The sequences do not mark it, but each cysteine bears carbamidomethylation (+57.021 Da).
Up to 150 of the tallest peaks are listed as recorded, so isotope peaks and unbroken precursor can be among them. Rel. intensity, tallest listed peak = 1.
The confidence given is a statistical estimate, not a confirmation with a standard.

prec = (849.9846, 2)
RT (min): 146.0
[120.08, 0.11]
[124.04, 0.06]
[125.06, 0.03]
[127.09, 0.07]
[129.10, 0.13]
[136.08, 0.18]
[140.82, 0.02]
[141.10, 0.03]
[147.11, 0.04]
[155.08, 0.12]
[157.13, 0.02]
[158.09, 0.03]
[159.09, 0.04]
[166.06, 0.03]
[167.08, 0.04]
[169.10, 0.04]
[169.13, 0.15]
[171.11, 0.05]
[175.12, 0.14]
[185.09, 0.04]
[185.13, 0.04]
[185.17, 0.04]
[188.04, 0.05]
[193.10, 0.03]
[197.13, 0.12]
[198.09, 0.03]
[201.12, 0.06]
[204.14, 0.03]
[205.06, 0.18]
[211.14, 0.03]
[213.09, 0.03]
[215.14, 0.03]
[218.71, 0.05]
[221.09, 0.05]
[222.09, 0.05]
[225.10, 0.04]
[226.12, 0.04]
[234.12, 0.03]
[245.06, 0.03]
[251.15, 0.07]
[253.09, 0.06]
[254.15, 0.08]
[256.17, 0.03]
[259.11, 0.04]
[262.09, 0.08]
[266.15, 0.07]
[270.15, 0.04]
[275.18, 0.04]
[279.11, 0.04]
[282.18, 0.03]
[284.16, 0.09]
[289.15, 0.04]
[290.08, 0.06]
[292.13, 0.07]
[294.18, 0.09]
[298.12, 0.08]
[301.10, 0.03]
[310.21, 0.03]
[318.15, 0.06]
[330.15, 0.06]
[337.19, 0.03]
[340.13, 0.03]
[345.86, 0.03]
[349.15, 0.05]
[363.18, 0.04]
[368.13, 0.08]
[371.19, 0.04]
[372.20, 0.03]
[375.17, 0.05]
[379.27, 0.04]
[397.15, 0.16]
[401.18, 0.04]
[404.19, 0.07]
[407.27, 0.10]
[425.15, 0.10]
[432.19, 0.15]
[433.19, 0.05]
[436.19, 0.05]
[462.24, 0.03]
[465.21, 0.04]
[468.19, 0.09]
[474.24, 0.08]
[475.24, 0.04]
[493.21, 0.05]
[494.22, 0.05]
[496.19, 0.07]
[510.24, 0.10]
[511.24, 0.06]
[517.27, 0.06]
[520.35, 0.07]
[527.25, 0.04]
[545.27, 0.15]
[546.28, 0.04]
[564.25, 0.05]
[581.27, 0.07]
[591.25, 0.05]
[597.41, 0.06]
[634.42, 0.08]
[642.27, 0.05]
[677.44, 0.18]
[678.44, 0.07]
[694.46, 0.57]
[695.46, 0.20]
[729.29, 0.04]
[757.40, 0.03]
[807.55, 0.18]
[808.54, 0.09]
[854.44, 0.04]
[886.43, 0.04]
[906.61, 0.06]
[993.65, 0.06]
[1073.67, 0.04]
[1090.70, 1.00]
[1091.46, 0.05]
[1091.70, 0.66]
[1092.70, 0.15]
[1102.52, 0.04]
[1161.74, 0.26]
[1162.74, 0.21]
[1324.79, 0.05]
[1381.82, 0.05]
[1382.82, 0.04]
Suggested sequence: IGM[Oxidation]GYAPSVLPPVILR
Estimated confidence: near certain, 99%
PTMs: oxidation on M3 | Matched intensity: 54% | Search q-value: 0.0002 | Organism: Proteus mirabilis | Termini: one end was not made by the enzyme
Identified fragments:
1090.70,y10
1091.70,y10 M+1
694.46,y6
1161.74,y11
1162.74,y11 M+1
695.46,y6 M+1
677.44,y6-NH3
807.55,y7
136.08,immonium Y
1092.70,y10 M+2
545.27,b6-CH4SO
175.12,y1
407.27,int. VLPP
425.15,int. GM[Oxidation]GY
294.18,int. PPV
284.16,int. PSV
474.24,b5-CH4SO
368.13,int. M[Oxidation]GY
262.09,int. GM[Oxidation]G
254.15,b3-CH4SO
292.13,int. GYA
520.35,int. PPVIL
266.15,int. PSV-H2O
678.44,y6-NH3 M+1
993.65,y9
906.61,y8
318.15,b3
597.41,y5
1381.82,y13
375.17,b4
1324.79,y12
171.11,b2
1382.82,y13 M+1
1073.67,y10-NH3
310.21,int. VLP
158.09,y1-NH3

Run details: Organisms in this study: Candida albicans and Proteus mirabilis HI4320. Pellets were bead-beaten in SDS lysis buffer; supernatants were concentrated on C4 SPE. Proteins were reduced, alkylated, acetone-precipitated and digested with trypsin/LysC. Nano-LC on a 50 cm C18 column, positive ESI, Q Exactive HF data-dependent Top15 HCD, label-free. Conditions of this sample: strain: HI4320; medium: KBM cell culture medium; treatment: none (unconditioned medium); time: 5 h. The digesting enzyme was trypsin. The mass spectrometer used for acquisition was Q Exactive HF.